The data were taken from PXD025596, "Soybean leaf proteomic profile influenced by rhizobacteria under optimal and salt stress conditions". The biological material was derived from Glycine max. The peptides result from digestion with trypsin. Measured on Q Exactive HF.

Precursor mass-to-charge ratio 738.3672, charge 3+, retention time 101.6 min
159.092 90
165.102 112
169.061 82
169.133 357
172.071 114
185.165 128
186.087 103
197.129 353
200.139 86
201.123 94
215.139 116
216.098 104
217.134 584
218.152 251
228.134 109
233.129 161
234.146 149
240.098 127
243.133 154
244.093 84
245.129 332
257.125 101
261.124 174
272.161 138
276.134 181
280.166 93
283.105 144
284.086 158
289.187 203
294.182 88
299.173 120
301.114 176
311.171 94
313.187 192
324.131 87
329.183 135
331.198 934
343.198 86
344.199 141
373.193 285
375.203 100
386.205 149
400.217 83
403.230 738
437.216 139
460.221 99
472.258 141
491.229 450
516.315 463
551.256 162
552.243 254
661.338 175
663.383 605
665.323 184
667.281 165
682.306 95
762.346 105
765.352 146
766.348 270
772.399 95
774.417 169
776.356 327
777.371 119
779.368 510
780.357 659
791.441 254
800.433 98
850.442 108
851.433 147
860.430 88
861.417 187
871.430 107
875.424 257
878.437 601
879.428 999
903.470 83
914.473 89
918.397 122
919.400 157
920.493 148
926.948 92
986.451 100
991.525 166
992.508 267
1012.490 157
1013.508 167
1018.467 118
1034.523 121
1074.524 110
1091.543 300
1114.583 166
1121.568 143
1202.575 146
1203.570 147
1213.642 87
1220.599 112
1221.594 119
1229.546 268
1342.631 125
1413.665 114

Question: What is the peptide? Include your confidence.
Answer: VPFQSLQALGC[+57.0215]HVDAVC[+57.0215]PSK (0.99)

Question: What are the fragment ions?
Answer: a_2 169.133 | b_2 197.129 | y_2 234.146 | QSL-18 internal 311.171 | y_3-18 313.187 | QSL internal 329.183 | y_3 331.198 | b_3 344.199 | PFQS internal 460.221 | b_4 472.258 | y_4 491.229 | y_6 661.338 | y_7 776.356 | b_7 800.433 | y_16^2+ 871.430 | y_8 875.424 | y_17-17^2+ 926.948 | y_9 1012.490 | y_11 1229.546 | y_12 1342.631 | y_13 1413.665

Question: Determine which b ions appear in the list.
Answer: b2, b3, b4 and b7.

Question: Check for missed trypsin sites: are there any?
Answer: No site was missed.